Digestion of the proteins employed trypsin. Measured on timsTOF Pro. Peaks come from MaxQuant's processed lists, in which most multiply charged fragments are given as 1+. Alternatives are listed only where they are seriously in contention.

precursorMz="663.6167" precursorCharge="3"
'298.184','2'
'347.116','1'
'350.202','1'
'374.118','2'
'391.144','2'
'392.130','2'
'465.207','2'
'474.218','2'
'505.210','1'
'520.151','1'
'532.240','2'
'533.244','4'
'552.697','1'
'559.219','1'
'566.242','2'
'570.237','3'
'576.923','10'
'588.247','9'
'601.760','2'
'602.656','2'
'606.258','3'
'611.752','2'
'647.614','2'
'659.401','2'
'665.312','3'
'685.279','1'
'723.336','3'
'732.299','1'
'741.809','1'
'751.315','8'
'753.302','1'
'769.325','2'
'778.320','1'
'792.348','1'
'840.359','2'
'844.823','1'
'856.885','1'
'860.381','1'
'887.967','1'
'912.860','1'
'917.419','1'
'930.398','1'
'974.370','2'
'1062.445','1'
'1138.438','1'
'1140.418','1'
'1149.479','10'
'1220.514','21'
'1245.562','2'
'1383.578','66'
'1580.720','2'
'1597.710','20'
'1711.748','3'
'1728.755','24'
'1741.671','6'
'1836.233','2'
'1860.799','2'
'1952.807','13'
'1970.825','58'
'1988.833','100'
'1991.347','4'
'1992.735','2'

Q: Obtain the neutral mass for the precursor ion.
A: Evaluating 3 × (m/z − 1.00728) gives 1987.828 Da.

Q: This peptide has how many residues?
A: Residue count: 16.

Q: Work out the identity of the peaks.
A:
723.336 → y6
860.381 → y7 +H
474.218 → y8^2+ +S
1062.445 → y9 +D
1149.479 → y10 +S
1220.514 → y11 +A
1383.578 → y12 +Y
1597.710 → y13 +K(hib)
533.244 → y13^3+
1728.755 → y14 +M
576.923 → y14^3+
930.398 → y15^2+ +M
392.130 → b3 +EMM
606.258 → b4 +K(hib)
769.325 → b5 +Y
840.359 → b6 +A
1741.671 → b14
465.207 → y8-H2O^2+
566.242 → y10-H2O^2+
601.760 → y11-H2O^2+
374.118 → b3-H2O
588.247 → b4-H2O
751.315 → b5-H2O
912.860 → b15-H2O^2+
1988.833 → parent

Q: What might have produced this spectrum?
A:
1. EMMK(hib)YASDSHTC(cam)VDTK (prob. 0.90)